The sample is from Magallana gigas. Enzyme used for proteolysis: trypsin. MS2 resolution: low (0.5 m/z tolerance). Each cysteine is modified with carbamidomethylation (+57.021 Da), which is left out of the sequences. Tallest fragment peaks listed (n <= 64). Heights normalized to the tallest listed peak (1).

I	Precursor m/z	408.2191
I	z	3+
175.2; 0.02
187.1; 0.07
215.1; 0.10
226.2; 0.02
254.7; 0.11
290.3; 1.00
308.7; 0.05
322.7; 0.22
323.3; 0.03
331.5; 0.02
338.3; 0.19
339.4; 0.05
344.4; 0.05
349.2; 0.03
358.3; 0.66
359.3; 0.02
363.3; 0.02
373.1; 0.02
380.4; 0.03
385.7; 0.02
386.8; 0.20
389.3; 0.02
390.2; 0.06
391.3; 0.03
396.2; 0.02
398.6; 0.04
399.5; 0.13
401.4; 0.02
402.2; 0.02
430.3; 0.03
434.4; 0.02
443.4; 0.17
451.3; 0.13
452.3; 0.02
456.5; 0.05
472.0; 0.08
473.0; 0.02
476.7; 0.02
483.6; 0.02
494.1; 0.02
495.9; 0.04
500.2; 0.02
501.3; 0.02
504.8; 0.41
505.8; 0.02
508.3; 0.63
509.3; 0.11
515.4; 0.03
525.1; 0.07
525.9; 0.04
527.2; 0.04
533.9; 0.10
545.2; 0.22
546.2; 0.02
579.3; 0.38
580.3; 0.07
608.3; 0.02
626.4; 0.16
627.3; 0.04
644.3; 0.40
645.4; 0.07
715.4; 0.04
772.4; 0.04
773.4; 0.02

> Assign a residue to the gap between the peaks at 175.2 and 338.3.
It works out to 163.1, which fits tyrosine (Y) (residue mass 163.1).

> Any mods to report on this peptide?
No, there is none to report.

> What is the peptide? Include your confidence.
TIASDGVAGLYR
Match confidence: confident

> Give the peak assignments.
[(290.3, "y5++"), (358.3, "b8++"), (508.3, "y4+"), (504.8, "y10++"), (644.3, "b7+"), (579.3, "y5+"), (322.7, "b7++"), (545.2, "b6+"), (386.8, "b9++"), (338.3, "y2+"), (443.4, "b10++"), (626.4, "b7-H2O+"), (451.3, "y3+"), (254.7, "y4++"), (509.3, "y4+ isotope"), (215.1, "b2+"), (645.4, "b7+ isotope"), (580.3, "y5+ isotope"), (715.4, "b8+"), (527.2, "b6-H2O+"), (772.4, "b9+"), (627.3, "b7-H2O+ isotope"), (546.2, "b6+ isotope"), (175.2, "y1+"), (452.3, "y3+ isotope"), (773.4, "b9+ isotope")]